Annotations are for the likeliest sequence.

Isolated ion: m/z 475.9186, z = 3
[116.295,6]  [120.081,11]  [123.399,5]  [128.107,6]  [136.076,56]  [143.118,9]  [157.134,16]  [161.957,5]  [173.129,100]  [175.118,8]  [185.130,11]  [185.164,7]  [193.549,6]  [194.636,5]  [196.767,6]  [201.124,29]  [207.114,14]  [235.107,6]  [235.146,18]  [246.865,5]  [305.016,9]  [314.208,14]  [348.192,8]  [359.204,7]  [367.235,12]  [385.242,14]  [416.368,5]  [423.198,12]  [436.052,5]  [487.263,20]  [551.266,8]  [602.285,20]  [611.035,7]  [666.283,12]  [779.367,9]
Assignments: y1 (175.118); y3 (423.198); y4 (551.266); y5 (666.283); y6 (779.367); b2 (201.124); b3 (314.208); b4 (385.242); y3-CH4SO (359.204); y4-CH4SO (487.263); y5-CH4SO (602.285); b4-H2O (367.235); a2 (173.129); int(LA-CO) (157.134); int(LA) (185.130); int(AY-CO) (207.114); int(AY) (235.107); int(LAY) (348.192); Imm-Y (136.076)
Best candidate: SILAYVLDQTM[+15.9949]R
Estimated confidence: confident, 99%
Modifications: oxidation on M11
Theoretical neutral mass: 1424.7334 Da
Mass error: +0.4 ppm
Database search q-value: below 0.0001
Species: Bacillus subtilis
Measured neutral mass: 1424.734 Da
Stretches of unproven order: S1-I2, Y5-V6, T10-M11

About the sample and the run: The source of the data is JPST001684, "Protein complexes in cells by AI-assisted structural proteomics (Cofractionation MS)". Taxon: Bacillus subtilis subsp. subtilis str. 168. Experimental condition: strain: 168. The sample was digested using trypsin. The instrument was Q Exactive.